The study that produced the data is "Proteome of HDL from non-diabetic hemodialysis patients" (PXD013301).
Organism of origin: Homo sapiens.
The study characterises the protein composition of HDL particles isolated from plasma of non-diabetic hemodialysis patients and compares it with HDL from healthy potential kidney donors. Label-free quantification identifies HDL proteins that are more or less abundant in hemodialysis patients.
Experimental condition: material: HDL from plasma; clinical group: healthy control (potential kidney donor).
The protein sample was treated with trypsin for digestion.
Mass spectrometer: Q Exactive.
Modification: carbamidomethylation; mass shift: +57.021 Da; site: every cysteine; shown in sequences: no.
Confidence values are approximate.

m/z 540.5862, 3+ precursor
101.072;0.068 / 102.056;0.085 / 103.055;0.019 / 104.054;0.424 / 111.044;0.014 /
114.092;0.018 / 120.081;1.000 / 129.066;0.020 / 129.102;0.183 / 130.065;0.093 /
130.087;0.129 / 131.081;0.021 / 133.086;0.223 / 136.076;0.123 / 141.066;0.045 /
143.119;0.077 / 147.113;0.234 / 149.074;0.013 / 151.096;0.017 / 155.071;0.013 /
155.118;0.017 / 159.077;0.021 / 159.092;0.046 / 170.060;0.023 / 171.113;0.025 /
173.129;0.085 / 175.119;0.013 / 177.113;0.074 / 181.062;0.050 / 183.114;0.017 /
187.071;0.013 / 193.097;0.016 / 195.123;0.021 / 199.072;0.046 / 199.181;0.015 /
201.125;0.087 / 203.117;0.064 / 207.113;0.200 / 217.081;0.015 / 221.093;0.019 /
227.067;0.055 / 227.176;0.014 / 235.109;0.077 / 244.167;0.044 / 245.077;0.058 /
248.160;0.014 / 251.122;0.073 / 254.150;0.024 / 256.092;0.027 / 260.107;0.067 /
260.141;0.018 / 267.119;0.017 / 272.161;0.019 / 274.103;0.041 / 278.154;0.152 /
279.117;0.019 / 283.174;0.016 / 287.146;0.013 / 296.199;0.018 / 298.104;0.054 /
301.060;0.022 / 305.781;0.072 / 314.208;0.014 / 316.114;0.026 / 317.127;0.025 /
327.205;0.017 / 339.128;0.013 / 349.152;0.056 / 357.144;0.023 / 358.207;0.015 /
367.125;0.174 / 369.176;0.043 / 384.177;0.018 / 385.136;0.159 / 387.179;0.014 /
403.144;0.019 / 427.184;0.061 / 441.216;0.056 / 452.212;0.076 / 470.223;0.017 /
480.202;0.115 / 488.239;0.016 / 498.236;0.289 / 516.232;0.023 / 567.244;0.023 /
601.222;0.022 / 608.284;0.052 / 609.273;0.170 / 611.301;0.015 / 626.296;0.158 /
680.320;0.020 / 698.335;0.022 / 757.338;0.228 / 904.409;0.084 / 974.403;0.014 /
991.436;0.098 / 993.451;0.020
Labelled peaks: 147.113 = y1, 278.154 = y2, 441.216 = y3, 498.236 = y4, 626.296 = y5, 757.338 = y6, 904.409 = y7, 991.436 = y8, 245.077 = b2, 316.114 = b3, 403.144 = b4, 516.232 = b5, 129.102 = y1-18, 130.087 = y1-17, 260.141 = y2-18, 609.273 = y5-17, 974.403 = y8-17, 227.067 = b2-18, 298.104 = b3-18, 385.136 = b4-18, 611.301 = b6-18, 698.335 = b7-18, 102.056 = a1, 217.081 = a2, 488.239 = a5, 131.081 = int(AS-28), 141.066 = int(AS-18), 159.077 = int(AS), 173.129 = int(SL-28), 183.114 = int(SL-18), 187.071 = int(DA), 193.097 = int(GY-28), 199.181 = int(LL-28), 201.125 = int(SL), 207.113 = int(SF-28), 221.093 = int(GY), 227.176 = int(LL), 235.109 = int(SF), 251.122 = int(FM-28), 254.150 = int(ASL-18), 256.092 = int(DAS-18), 260.107 = int(MQ), 272.161 = int(ASL), 274.103 = int(DAS), 279.117 = int(FM), 296.199 = int(SLL-18), 314.208 = int(SLL), 317.127 = int(MQG), 349.152 = int(QGY), 101.072 = Imm-Q, 104.054 = Imm-M, 120.081 = Imm-F, 136.076 = Imm-Y
What it could be:
  EDASLLSFMQGYMK	0.99
Modified residues: none | Chemical formula: C71H110N16O23S2 | Error: -0.2 ppm | Matched intensity: 73% | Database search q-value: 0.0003 | Protein: Apolipoprotein C-III (APOC3, P02656) | Taxon: Homo sapiens | Measured neutral mass: 1618.737 Da | Specificity: one end was not made by the enzyme | Order not fixed by the main ion series: E1-D2